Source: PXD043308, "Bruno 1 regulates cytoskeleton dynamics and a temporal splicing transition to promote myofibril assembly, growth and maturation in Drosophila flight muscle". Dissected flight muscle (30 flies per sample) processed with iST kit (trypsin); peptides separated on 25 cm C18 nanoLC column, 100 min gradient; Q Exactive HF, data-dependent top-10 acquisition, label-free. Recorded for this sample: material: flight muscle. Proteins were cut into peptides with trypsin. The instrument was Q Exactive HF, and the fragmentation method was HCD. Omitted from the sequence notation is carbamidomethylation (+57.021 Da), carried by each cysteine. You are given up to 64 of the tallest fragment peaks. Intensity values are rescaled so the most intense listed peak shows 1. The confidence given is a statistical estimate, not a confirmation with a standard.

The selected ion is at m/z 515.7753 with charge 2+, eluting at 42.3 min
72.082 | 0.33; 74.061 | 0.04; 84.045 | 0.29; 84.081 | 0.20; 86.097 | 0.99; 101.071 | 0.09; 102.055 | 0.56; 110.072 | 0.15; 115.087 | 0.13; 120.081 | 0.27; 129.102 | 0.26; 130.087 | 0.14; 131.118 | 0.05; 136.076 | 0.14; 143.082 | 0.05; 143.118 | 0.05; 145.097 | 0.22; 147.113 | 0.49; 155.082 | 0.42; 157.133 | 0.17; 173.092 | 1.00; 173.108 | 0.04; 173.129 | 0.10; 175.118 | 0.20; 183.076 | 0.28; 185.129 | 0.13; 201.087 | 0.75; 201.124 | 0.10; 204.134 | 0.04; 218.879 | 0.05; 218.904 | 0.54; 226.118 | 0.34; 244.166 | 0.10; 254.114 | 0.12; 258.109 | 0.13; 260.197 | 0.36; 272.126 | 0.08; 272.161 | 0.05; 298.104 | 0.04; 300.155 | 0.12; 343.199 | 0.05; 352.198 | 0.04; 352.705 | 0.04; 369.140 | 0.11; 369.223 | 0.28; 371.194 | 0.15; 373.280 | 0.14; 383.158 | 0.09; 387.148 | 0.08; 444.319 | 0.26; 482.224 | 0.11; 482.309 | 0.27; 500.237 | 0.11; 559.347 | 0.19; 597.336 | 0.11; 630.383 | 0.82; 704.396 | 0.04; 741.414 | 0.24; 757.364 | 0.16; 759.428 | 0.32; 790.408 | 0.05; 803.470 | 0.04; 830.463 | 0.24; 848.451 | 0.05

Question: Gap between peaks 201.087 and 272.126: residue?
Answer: Observed difference: 71.039. Matching residue: alanine (A). Residue mass: 71.037.

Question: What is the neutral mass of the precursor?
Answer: M = (m/z − 1.00728) × 2 = 1029.536 Da.

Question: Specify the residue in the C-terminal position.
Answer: The residue is lysine (K).

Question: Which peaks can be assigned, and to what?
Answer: 147.113 y1, 260.197 y2, 373.280 y3, 444.319 y4, 559.347 y5, 630.383 y6, 759.428 y7, 830.463 y8, 201.087 b2, 272.126 b3, 129.102 y1-H2O, 130.087 y1-NH3, 741.414 y7-H2O, 183.076 b2-H2O, 254.114 b3-H2O, 383.158 b4-H2O, 102.055 a1, 173.092 a2, 115.087 int. AA-CO, 143.082 int. AA, 157.133 int. AL-CO, 185.129 int. AL, 258.109 int. ADA, 300.155 int. DAL, 371.194 int. ADAL, 387.148 int. AEAD, 84.045 Imm-E-H2O, 84.081 Imm-K-NH3, 86.097 Imm-L/I

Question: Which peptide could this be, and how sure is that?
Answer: EAAEADALIK
Est. probability: 0.99

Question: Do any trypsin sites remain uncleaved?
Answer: Count: 0.